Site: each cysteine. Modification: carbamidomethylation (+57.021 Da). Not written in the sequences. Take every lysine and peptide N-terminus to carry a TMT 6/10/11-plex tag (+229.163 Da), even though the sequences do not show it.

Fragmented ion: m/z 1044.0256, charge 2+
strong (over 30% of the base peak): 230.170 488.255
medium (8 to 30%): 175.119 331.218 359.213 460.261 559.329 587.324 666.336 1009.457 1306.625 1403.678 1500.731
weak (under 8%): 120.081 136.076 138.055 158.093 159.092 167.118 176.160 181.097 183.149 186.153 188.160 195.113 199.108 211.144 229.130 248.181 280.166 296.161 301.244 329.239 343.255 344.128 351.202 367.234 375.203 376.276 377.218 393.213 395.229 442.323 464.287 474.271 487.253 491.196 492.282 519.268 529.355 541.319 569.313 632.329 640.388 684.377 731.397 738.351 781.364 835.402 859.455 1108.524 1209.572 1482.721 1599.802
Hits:
1. Q(deam)EVPPPTVPMDFSWAR, probability 99%
Intensity explained: 84%
Annotation:
mz,ion
120.08,imm F
158.09,y1-NH3
159.09,imm W
167.12,int. PP-CO
175.12,y1
181.10,int. PT-H2O
195.11,int. PP
199.11,int. PT
229.13,y2-NH3
230.17,whole tag
296.16,int. PPT
331.22,a1
344.13,int. PMD
359.21,b1
393.21,int. PPPT
395.23,int. PPTV
460.26,a2
488.26,b2
491.20,int. PMDF
492.28,int. PPPTV
519.27,y4
559.33,a3
569.31,b3-H2O
587.32,b3
666.34,y5
684.38,b4
781.36,y6
1009.46,y8
1108.52,y9
1209.57,y10
1306.63,y11
1403.68,y12
1482.72,y13-H2O
1500.73,y13
1599.80,y14

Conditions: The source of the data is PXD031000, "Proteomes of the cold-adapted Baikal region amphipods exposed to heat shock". Experimental condition: organism: Eulimnogammarus cyaneus; material: whole body; mixed conditions: heat shock (24.6 °C, 24 h), control 6 °C before and after exposition, pooled reference. Proteins were subjected to digestion with trypsin. The mass spectrometer used for acquisition was Q Exactive. Charge deconvolution was applied to those fragments whose charge was readable.